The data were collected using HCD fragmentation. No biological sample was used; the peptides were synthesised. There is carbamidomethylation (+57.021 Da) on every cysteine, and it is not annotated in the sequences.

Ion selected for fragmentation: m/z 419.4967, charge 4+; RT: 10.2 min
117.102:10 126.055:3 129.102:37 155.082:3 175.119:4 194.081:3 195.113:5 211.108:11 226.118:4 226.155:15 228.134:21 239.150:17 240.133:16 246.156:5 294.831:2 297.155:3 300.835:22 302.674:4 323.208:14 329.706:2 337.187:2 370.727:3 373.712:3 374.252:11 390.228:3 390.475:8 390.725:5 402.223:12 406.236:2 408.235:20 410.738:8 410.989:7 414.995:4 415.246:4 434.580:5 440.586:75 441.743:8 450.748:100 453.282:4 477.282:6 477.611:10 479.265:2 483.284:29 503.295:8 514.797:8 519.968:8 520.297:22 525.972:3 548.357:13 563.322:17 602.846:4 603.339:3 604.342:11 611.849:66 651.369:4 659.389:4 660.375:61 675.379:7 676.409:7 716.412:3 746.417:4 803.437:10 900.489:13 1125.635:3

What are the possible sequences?
  VQKPPPKPGAATEKAR (confidence 99%)

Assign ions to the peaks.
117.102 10 ?
126.055 3 ?
129.102 37 ?
155.082 3 int(PG)
175.119 4 y1
194.081 3 ?
195.113 5 int(PP)
211.108 11 b2-NH3
226.118 4 int(PGA)
226.155 15 int(KP)
228.134 21 b2
239.150 17 ?
240.133 16 ?
246.156 5 y2
294.831 2 ?
297.155 3 int(PGAA)
300.835 22 y9+++
302.674 4 y5++
323.208 14 int(KPP)
329.706 2 ?
337.187 2 ?
370.727 3 ?
373.712 3 y7++
374.252 11 y3
390.228 3 ?
390.475 8 ?
390.725 5 ?
402.223 12 y8++
406.236 2 ?
408.235 20 y12+++
410.738 8 ?
410.989 7 ?
414.995 4 precursor-H2O++++
415.246 4 precursor-H2O++++ isotope
434.580 5 b13+++
440.586 75 y13+++
441.743 8 y9-H2O++
450.748 100 y9++
453.282 4 b4
477.282 6 b14+++
477.611 10 ?
479.265 2 ?
483.284 29 y14+++
503.295 8 y4
514.797 8 y10++
519.968 8 ?
520.297 22 ?
525.972 3 y15+++
548.357 13 ?
563.322 17 y11++
602.846 4 y12-H2O++
603.339 3 y12-NH3++
604.342 11 y5
611.849 66 y12++
651.369 4 b13++
659.389 4 ?
660.375 61 y13++
675.379 7 y6
676.409 7 ?
716.412 3 ?
746.417 4 y7
803.437 10 y8
900.489 13 y9
1125.635 3 y11

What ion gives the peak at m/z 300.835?
The identity of the m/z 300.835 peak is y9+++: the last 9 residues (PGAATEKAR), charge 3+.